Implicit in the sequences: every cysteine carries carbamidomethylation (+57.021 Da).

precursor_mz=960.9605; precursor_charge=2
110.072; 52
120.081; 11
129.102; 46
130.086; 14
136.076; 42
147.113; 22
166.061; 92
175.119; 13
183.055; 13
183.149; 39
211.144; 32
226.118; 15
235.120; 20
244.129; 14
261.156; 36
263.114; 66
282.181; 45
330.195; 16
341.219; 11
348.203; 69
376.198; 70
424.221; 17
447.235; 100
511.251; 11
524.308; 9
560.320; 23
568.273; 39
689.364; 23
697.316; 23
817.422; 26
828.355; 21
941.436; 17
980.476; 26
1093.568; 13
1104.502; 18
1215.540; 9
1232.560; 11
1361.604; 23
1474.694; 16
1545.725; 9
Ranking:
1. (fo)-HPLALEQYLMEGSYNK (confidence 85%)
Modifications: formylation on the N-terminus; Molecular formula: C86H129N21O27S; Theoretical neutral mass: 1919.9087 Da; Intensity explained: 93%; Bond coverage: 15 of 15; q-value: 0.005
Peak labels: 110.072: immonium H | 129.102: y1-H2O | 130.086: y1-NH3 | 136.076: immonium Y | 147.113: y1 | 166.061: b1 | 183.149: internal PL-CO | 211.144: internal PL | 235.120: a2 | 244.129: y2-NH3 | 261.156: y2 | 263.114: b2 | 282.181: internal PLA | 348.203: a3 | 376.198: b3 | 424.221: y3 | 447.235: b4 | 511.251: y4 | 524.308: internal PLALE | 560.320: b5 | 568.273: y5 | 689.364: b6 | 697.316: y6 | 817.422: b7 | 828.355: y7 | 941.436: y8 | 980.476: b8 | 1093.568: b9 | 1104.502: y9 | 1215.540: y10-NH3 | 1232.560: y10 | 1361.604: y11 | 1474.694: y12 | 1545.725: y13

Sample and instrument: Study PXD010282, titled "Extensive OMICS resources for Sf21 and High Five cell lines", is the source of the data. Species listed for the study: Spodoptera frugiperda and Trichoplusia ni. The proteins had been digested by trypsin. The peak lists were processed by MaxQuant, which moves fragments of known charge to their 1+ m/z.